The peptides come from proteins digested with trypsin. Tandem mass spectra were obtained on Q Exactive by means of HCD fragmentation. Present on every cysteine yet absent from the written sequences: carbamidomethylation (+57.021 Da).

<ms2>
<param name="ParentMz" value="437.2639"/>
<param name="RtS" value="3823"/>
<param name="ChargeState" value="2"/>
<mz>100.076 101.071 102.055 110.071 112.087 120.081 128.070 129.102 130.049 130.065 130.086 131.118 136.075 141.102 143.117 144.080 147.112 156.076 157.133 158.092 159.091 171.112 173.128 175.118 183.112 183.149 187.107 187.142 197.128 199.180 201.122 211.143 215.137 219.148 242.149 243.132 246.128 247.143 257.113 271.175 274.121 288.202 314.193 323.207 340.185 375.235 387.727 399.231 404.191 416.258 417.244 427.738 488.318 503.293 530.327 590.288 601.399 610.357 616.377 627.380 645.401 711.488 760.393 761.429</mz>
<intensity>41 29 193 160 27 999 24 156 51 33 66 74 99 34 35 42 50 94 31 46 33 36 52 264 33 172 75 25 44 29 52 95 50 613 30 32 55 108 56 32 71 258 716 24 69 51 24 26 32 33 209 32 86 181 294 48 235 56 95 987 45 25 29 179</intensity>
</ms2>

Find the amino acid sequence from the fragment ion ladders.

The precursor sits at m/z 437.2639 with charge 2+, so the neutral mass is 872.513 Da.

The y-ion series, read from the C-terminus, with a start of 19.018 (water plus a proton):
y1 175.118: +156.100 = R
y2 288.202: +113.084 = L/I
y3 417.244: +129.042 = E
y4 530.327: +113.083 = L/I
y5 627.380: +97.053 = P
Between the last y ion and the whole peptide (MH+): 246.14 = a gap that fits F + V (order open)

The steps fix <246.14>PLELR, where a mass stands for residues that they leave open. Any L could be I.

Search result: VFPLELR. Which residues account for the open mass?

246.14 = VF (calculated 246.137)
Peptide mass: 872.512 Da (calculated).

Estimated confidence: near certain
Ion assignments: Imm-F 120.081, y(5) 627.380, y(5)^2 314.193, a(2) 219.148, y(4) 530.327, y(1) 175.118, y(2) 288.202, y(3) 417.244, Imm-E 102.055, int(PL-CO) 183.149, b(2) 247.143, int(PL) 211.143, int(PLE) 340.185, y(5)-NH3 610.357, int(LE-CO) 215.137, y(1)-NH3 158.092, int(LE) 243.132, y(2)-NH3 271.175, Imm-R-NH3 112.087, y(3)-H2O 399.231, y(6)^2 387.727